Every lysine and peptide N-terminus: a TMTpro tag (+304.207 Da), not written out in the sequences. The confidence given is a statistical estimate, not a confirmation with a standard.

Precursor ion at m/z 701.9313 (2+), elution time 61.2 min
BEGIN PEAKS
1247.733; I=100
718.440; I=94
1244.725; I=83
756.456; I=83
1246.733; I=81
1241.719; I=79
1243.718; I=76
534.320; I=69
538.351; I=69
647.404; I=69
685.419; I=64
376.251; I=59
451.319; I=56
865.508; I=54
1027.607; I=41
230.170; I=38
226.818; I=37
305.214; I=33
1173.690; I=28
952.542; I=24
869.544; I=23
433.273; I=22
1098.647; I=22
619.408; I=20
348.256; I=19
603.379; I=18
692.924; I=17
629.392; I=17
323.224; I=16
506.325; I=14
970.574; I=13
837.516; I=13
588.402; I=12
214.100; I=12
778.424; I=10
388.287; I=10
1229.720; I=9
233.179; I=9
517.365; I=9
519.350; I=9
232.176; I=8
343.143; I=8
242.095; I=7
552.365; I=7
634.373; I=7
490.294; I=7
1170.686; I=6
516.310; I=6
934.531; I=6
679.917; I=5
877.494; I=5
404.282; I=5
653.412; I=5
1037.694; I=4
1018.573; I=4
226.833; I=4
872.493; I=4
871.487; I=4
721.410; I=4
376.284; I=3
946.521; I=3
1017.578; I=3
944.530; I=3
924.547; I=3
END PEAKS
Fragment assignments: 305.214 is tag ion | 348.256 is a1 | 376.251 is b1 | 433.273 is b2 | 451.319 is y1 | 506.325 is a3 | 516.310 is b3-H2O | 534.320 is b3 | 538.351 is y2 | 619.408 is a4 | 629.392 is b4-H2O | 647.404 is b4 | 685.419 is y3 | 692.924 is parent-H2O++ | 718.440 is b5 | 756.456 is y4 | 837.516 is a6 | 865.508 is b6 | 869.544 is y5 | 924.547 is a7 | 934.531 is b7-H2O | 952.542 is b7 | 1027.607 is y7
Hits:
1. AGTIAFSK: almost certain
Mods: only the fixed ones
Chemical formula: C52[13C]14H109N11[15N]4O17
Precursor error: +0.3 ppm
Explained intensity: 53%
Bonds covered: 7 of 7
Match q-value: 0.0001
Species: Bdellovibrio bacteriovorus
Stretches of unproven order: none
Apparently also in the isolation window: ESISGVSLDEETTK, charge 3, m/z 701.71; its peaks: 552.365 is y2 | 634.373 is b3 | 653.412 is y3 | 778.424 is b5 | 877.494 is b6

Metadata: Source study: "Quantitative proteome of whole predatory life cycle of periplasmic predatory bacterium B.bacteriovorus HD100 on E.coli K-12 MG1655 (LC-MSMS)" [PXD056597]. organism=Bdellovibrio bacteriovorus HD100. Conditions of this sample: strain: HD100 and K-12 MG1655; material: cell pellet; genotype: wild type; medium: Ca/HEPES buffer. Cleaved with trypsin. Note that the instrument was Orbitrap Fusion Lumos.